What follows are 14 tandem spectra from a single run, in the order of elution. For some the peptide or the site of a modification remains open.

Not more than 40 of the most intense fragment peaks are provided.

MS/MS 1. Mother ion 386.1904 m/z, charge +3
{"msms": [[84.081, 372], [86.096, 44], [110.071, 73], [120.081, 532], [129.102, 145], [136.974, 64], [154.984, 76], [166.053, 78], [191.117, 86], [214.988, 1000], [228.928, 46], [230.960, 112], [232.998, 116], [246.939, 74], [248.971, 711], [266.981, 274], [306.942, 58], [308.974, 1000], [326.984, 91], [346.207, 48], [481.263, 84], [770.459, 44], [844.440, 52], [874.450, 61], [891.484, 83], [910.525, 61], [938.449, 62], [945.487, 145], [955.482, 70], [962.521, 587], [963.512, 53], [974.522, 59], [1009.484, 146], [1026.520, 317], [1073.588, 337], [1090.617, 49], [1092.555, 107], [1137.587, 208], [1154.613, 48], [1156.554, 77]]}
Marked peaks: 166.053 (y1+); 938.449 (y7+); 1009.484 (y8+); 874.450 (y7-CH4SO+); 945.487 (y8-CH4SO+); 191.117 (a2+); 1156.554 (precursor+); 84.081 (imm K-NH3); 86.096 (imm L/I); 110.071 (imm H); 120.081 (imm F)
Candidates, best first:
- FAKEHLQHM[Oxidation] (probable, 90%)
Modifications: oxidation on M9; Formula: C51H77N15O14S; Cleavages seen: 3 of 8; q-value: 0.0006; Protein's organism: Homo sapiens

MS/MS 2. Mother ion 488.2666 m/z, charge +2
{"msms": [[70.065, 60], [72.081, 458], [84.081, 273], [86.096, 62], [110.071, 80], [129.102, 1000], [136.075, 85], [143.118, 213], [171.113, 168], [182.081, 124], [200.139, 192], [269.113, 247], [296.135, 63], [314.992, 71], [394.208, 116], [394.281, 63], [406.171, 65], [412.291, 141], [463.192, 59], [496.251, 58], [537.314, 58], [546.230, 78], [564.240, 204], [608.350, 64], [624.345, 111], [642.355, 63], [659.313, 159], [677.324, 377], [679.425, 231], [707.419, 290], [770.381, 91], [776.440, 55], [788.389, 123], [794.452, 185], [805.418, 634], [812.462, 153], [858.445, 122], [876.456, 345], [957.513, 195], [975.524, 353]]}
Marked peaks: 182.081 (y1+); 269.113 (y2+); 406.171 (y3+); 463.192 (y4+); 564.240 (y5+); 677.324 (y6+); 805.418 (y7+); 876.456 (y8+); 171.113 (b2+); 412.291 (b4+); 707.419 (b7+); 794.452 (b8+); 546.230 (y5-H2O+); 659.313 (y6-H2O+); 788.389 (y7-NH3+); 394.208 (y7-H2O++); 858.445 (y8-H2O+); 394.281 (b4-H2O+); 776.440 (b8-H2O+); 143.118 (a2+); 679.425 (a7+); 975.524 (precursor+); 200.139 (internal AK); 296.135 (internal TGH); 72.081 (imm V); 84.081 (imm K-NH3); 86.096 (imm L/I); 110.071 (imm H); 136.075 (imm Y)
Candidates, best first:
- VAKLTGHSY (confident, 99%)
Modifications: none; Formula: C44H70N12O13; Cleavages seen: 8 of 8; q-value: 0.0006; Protein's organism: Homo sapiens

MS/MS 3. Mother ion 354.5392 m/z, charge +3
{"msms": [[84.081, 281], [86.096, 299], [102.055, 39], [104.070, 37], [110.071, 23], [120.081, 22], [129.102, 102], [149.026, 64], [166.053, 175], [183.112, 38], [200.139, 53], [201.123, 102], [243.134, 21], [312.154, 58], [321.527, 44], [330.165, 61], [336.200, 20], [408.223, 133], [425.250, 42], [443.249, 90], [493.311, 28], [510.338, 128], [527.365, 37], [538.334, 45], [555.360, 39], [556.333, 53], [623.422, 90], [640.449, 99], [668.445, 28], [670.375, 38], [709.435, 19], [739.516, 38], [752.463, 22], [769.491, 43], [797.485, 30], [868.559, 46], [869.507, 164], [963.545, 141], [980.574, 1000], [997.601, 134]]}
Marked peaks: 166.053 (y1+); 200.139 (b2+); 555.360 (b5+); 668.445 (b6+); 797.485 (b7+); 201.123 (y2-CH4SO+); 330.165 (y3-CH4SO+); 443.249 (y4-CH4SO+); 556.333 (y5-CH4SO+); 670.375 (y6-CH4SO+); 869.507 (y8-CH4SO+); 183.112 (b2-NH3+); 425.250 (b4-NH3+); 538.334 (b5-NH3+); 527.365 (a5+); 640.449 (a6+); 769.491 (a7+); 84.081 (imm K-NH3); 86.096 (imm L/I); 102.055 (imm E)
Candidates, best first:
- KAKNLIEVM[Oxidation] (confident, 99%)
Modifications: oxidation on M9; Formula: C46H84N12O14S; Cleavages seen: 5 of 8; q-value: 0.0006; Protein's organism: Homo sapiens

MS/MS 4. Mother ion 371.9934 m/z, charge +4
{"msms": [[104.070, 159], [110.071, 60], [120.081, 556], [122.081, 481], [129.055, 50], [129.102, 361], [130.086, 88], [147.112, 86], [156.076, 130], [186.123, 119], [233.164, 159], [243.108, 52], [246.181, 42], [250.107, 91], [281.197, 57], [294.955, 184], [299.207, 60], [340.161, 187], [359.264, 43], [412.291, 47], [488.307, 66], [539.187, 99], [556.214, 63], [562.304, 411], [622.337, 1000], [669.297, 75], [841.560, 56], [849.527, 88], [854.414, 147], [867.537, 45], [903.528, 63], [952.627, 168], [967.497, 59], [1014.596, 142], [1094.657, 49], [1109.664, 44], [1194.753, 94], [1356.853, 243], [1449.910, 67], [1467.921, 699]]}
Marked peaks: 147.112 (y1+); 246.181 (y2+); 359.264 (y3+); 488.307 (y4+); 1356.853 (y12+); 129.102 (y1-H2O+); 130.086 (y1-NH3+); 867.537 (b8-NH3+); 1109.664 (b10-NH3+)
Candidates, best first:
- KIRVTSKALELVK (probable, 90%)
Modifications: none; Formula: C67H125N19O18; Cleavages seen: 5 of 12; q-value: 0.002; Protein's organism: Homo sapiens

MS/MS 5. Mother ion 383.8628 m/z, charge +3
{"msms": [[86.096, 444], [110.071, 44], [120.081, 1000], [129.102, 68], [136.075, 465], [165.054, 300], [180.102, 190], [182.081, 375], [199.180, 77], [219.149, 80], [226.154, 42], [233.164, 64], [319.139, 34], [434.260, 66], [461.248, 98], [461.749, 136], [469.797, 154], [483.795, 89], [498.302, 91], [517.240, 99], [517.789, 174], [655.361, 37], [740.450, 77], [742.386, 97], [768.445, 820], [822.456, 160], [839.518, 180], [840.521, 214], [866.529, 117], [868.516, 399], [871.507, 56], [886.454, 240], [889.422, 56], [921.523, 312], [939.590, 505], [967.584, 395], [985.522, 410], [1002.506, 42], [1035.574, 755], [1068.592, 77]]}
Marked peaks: 182.081 (y1+); 319.139 (y2+); 517.240 (y4+); 742.386 (y6+); 889.422 (y7+); 1002.506 (y8+); 233.164 (a2+); 86.096 (imm L/I); 110.071 (imm H); 120.081 (imm F); 136.075 (imm Y)
Candidates, best first:
- FLM[Oxidation]PKPTHY (confident, 99%)
Modifications: oxidation on M3; Formula: C55H80N12O13S; Cleavages seen: 6 of 8; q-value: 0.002; Protein's organism: Homo sapiens

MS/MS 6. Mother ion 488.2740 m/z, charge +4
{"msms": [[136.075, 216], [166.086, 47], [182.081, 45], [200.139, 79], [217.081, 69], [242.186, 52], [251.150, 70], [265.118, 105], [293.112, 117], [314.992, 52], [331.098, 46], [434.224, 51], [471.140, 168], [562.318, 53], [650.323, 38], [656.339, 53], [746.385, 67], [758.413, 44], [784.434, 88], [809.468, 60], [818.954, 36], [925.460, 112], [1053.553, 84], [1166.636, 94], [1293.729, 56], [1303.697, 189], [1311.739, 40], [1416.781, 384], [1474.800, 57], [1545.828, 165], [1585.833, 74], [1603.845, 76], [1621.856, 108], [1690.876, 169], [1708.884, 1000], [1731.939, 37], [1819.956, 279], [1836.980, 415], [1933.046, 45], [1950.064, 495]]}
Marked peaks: 434.224 (y4+); 562.318 (y5+); 925.460 (y8+); 1053.553 (y9+); 1166.636 (y10+); 1303.697 (y11+); 1416.781 (y12+); 1545.828 (y13+); 1708.884 (y14+); 1836.980 (y15+); 242.186 (b2+); 784.434 (b6+); 217.081 (y2-H2O+); 1690.876 (y14-H2O+); 1819.956 (y15-NH3+); 1950.064 (precursor+); 200.139 (internal KA); 251.150 (internal LH); 265.118 (internal YE-CO); 293.112 (internal YE); 136.075 (imm Y)
Candidates, best first:
- LKYELHLKSFEKAKES (confident, 99%)
Modifications: none; Formula: C90H144N22O26; Cleavages seen: 10 of 15; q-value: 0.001; Protein's organism: Homo sapiens

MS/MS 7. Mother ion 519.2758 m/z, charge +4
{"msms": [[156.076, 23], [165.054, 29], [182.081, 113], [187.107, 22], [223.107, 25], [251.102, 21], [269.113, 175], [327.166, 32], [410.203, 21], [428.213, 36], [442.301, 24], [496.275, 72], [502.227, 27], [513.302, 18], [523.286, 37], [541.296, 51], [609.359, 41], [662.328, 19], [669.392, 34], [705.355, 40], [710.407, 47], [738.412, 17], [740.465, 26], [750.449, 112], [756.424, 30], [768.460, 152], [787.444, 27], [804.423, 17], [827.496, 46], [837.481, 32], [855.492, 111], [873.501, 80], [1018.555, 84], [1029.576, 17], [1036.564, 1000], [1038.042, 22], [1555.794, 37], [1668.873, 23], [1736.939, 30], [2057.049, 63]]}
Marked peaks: 327.166 (y4+); 705.355 (y7+); 804.423 (y8+); 1555.794 (y14+); 1668.873 (y15+)
Candidates, best first:
- KNYLSMNKYKVSYKGPGP (probable, 90%)
Modifications: none; Formula: C95H148N24O26S; Cleavages seen: 5 of 17; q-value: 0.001; Protein's organism: Homo sapiens

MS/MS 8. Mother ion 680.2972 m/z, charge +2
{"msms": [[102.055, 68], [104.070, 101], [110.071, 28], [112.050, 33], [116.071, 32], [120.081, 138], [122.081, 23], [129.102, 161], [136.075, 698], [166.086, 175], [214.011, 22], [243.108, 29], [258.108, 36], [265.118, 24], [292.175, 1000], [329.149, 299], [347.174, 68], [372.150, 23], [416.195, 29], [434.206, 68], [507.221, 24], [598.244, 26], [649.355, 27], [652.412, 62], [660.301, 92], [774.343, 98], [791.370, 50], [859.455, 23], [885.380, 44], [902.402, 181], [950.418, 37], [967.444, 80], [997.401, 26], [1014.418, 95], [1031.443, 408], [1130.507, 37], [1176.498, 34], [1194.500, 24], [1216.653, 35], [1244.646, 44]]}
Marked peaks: 166.086 (y1+); 329.149 (y2+); 347.174 (b3+); 434.206 (b4+); 660.301 (b6+); 774.343 (b7+); 902.402 (b8+); 1031.443 (b9+); 1194.500 (b10+); 416.195 (b4-H2O+); 885.380 (b8-NH3+); 967.444 (b9-CH4SO+); 1014.418 (b9-NH3+); 507.221 (b9-H2O++); 1130.507 (b10-CH4SO+); 1176.498 (b10-H2O+); 243.108 (internal NQ); 258.108 (internal QE); 372.150 (internal ENQ); 598.244 (internal PENQE); 102.055 (imm E); 120.081 (imm F); 136.075 (imm Y)
Candidates, best first:
- KAM[Oxidation]SPENQEYF (confident, 99%)
Modifications: oxidation on M3; Formula: C59H86N14O21S; Cleavages seen: 7 of 10; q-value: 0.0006; Protein's organism: Homo sapiens

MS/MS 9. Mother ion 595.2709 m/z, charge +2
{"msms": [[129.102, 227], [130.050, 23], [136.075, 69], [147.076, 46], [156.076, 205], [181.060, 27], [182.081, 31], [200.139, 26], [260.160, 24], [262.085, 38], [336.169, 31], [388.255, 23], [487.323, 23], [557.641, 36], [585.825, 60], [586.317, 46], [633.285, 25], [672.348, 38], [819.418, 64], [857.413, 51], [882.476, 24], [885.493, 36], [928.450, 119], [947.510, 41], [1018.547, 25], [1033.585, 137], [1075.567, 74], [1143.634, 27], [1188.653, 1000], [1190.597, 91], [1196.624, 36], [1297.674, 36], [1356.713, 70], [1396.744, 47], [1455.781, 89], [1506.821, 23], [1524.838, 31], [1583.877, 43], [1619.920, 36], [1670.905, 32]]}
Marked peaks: 182.081 (y1+); 857.413 (y6+); 928.450 (y7+); 262.085 (b2+); 136.075 (imm Y)
Candidates, best first:
- NM[Oxidation]ANIREYY (probable, 90%)
Modifications: oxidation on M2; Formula: C51H76N14O17S; Cleavages seen: 3 of 8; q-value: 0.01; Protein's organism: Homo sapiens

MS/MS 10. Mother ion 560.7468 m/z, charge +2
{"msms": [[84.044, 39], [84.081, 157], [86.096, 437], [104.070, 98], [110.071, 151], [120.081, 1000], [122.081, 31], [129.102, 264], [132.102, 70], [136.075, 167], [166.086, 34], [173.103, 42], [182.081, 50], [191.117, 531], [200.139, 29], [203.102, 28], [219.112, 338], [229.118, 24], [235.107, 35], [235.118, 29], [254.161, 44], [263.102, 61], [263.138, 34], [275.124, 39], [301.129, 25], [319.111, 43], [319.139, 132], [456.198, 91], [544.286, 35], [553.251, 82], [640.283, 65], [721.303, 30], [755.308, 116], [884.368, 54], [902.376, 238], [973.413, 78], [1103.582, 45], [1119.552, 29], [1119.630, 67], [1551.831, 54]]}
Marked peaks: 182.081 (y1+); 319.139 (y2+); 456.198 (y3+); 553.251 (y4+); 640.283 (y5+); 755.308 (y6+); 902.376 (y7+); 973.413 (y8+); 219.112 (b2+); 301.129 (y2-H2O+); 884.368 (y7-H2O+); 191.117 (a2+); 235.107 (internal FD-CO); 235.118 (internal PH); 263.102 (internal FD); 275.124 (internal HH); 110.071 (imm H); 120.081 (imm F); 136.075 (imm Y)
Candidates, best first:
- FAFDSPHHY (confident, 99%)
Modifications: none; Formula: C54H65N13O14; Cleavages seen: 8 of 8; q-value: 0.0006; Protein's organism: Homo sapiens

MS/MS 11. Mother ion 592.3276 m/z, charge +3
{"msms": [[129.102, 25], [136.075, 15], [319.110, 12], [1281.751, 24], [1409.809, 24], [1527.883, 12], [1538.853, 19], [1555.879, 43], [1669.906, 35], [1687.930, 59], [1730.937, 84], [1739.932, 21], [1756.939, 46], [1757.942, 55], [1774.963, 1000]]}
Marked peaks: 1555.879 (b12+); 1669.906 (b13+); 1281.751 (b10-NH3+); 1409.809 (b11-NH3+); 1538.853 (b12-NH3+); 1527.883 (a12+); 1774.963 (precursor+)
Candidates, best first:
- TLRQLRNRLFQENS (possible, 60%)

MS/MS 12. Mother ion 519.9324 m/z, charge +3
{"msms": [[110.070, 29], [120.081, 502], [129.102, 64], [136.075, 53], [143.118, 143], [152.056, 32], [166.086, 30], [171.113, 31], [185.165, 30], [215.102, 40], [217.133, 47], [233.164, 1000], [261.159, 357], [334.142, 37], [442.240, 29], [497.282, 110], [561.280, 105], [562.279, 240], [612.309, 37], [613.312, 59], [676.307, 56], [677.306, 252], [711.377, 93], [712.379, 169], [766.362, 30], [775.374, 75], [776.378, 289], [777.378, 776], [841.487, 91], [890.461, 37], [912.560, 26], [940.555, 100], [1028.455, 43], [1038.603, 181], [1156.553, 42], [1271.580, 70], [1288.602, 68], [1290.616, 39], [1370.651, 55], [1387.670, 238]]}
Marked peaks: 1290.616 (y10+); 1387.670 (y11+); 171.113 (b2+); 215.102 (y2-NH3+); 1370.651 (y11-NH3+); 143.118 (a2+); 110.070 (imm H); 120.081 (imm F)
Candidates, best first:
- GIPFQQHQFDKNV (possible, 60%)

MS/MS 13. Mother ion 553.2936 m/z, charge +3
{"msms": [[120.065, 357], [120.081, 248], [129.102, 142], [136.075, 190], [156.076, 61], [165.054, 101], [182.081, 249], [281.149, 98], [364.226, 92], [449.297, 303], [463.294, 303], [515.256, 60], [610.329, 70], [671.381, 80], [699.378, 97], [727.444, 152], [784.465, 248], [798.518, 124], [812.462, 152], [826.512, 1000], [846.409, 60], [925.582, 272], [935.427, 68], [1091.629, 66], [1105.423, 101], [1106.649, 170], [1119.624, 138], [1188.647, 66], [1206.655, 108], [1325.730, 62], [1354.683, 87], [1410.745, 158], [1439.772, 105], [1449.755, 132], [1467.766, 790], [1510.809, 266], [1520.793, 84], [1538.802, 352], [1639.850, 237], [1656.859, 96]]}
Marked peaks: 120.065 (y1+); 846.409 (y9+); 812.462 (b7+); 1119.624 (b10+); 1206.655 (b11+); 1410.745 (b13+); 1467.766 (b14+); 1538.802 (b15+); 1188.647 (b11-H2O+); 1449.755 (b14-H2O+); 1520.793 (b15-H2O+); 784.465 (a7+); 1091.629 (a10+); 1439.772 (a14+); 1510.809 (a15+); 120.081 (imm F)
Candidates, best first:
- DREKIAVIGHSFGGAT (probable, 90%)
Modifications: none; Formula: C72H116N22O23; Cleavages seen: 6 of 15; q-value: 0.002; Protein's organism: Homo sapiens

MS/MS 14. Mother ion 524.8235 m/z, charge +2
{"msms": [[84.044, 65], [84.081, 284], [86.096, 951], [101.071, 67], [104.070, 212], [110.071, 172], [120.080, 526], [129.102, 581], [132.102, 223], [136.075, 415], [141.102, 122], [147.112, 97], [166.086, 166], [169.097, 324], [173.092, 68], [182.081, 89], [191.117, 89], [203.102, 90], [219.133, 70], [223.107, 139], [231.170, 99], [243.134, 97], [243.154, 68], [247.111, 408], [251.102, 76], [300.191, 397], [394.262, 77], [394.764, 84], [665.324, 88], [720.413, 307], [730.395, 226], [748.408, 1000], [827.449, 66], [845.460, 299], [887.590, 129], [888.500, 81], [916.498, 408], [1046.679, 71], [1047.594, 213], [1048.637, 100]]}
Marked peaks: 132.102 (y1+); 243.134 (y2-H2O+); 243.154 (y4-NH3++); 191.117 (a2+); 1048.637 (precursor+); 84.044 (imm E-H2O); 84.081 (imm K-NH3); 86.096 (imm L/I); 120.080 (imm F)
Candidates, best first:
- FAKLSKIEL (possible, 60%)

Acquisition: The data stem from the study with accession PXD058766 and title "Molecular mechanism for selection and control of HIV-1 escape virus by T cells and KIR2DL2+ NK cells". The study covers Homo sapiens and Human immunodeficiency virus 1. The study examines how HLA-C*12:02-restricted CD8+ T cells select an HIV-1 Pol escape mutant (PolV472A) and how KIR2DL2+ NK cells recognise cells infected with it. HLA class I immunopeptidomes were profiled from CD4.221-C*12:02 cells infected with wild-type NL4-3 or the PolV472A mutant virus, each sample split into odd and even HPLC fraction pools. Digestion: none; peptides measured without protease treatment. What were the spectra measured on? Q Exactive HF.